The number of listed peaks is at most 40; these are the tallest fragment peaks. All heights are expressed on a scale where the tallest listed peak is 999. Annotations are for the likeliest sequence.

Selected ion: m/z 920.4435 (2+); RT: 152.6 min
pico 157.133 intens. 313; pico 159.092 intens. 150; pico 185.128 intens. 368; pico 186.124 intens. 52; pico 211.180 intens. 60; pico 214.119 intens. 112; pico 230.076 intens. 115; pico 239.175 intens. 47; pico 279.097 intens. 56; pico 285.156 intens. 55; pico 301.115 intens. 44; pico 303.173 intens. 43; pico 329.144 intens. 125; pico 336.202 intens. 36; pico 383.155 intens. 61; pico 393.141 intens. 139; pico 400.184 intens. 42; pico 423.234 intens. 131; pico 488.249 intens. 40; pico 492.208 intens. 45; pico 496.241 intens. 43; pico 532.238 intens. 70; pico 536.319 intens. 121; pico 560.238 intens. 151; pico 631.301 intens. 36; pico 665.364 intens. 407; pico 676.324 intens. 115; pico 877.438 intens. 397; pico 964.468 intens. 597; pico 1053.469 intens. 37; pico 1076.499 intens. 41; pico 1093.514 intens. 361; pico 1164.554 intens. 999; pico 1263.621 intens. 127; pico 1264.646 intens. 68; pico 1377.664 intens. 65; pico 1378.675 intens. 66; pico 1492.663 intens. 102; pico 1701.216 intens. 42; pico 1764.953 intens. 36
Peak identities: {"y(10)": 1164.554, "y(8)": 964.468, "y(5)": 665.364, "y(7)": 877.438, "b(2)": 185.128, "y(9)": 1093.514, "a(2)": 157.133, "b(5)-NH3": 560.238, "int(YDN)": 393.141, "y(3)": 423.234, "y(11)": 1263.621, "int(DNV)": 329.144, "y(4)": 536.319, "b(6)": 676.324, "int(DN)": 230.076, "int(NV)": 214.119, "y(12) 13C": 1378.675, "y(12)": 1377.664, "int(YD)": 279.097, "int(NVA)": 285.156, "int(NV-CO)": 186.124, "int(YDNV)": 492.208, "int(DNVA)": 400.184, "y(9)-NH3": 1076.499, "y(2)": 336.202}
Assignment: ALYDNVAESPDELSFR(+14.02) (90%)
PTMs: methylation on R16 | Calculated mass: 1838.8687 Da | Intensity explained: 85% | Bonds covered: 11 of 15 | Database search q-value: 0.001 | Protein match: Breast cancer anti-estrogen resistance protein 1 (Bcar1, Q61140) | Species: Mus musculus | Neutral mass: 1838.872 Da | Order not fixed by the main ion series: A1-L2, Y3-D4, P10-D11, F15-R16

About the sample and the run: The material is from Mus musculus. The study built a mouse with a hemagglutinin (HA) tag inserted specifically into the short dystrophin product Dp71, to follow native Dp71 expression in the brain. Anti-HA pull-downs were used to find Dp71 binding partners in synaptic and glial complexes. The one run deposited comes from the tag-insertion (transgenic) mouse. Digestion of the proteins employed trypsin. Peptides were fragmented with HCD and the spectra were recorded on Q Exactive.